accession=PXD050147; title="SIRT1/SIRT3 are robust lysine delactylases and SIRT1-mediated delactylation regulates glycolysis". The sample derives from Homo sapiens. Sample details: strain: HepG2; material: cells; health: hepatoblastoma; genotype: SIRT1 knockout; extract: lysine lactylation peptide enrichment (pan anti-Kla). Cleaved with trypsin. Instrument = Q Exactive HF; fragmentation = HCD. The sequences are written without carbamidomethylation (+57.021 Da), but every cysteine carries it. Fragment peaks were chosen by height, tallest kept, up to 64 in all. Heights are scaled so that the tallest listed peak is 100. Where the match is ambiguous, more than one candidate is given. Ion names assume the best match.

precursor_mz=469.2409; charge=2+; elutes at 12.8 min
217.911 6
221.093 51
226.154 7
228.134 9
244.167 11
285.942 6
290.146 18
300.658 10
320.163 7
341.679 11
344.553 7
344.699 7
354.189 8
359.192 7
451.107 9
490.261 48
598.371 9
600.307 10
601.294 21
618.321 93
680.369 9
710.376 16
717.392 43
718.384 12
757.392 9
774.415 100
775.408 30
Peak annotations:
  290.146 y2 +DR
  490.261 y3 +K(+72.02)
  618.321 y4 +Q
  717.392 y5 +V
  359.192 y5++
  774.415 y6 +G
  221.093 b2 +YG
  320.163 b3 +V
  600.307 y4-H2O
  601.294 y4-NH3
  300.658 y4-H2O++
  757.392 y6-NH3
  228.134 internal VQ
Likeliest peptide: YGVQK(+72.02)DR
Certainty: 75%
Observed mass: 936.467 Da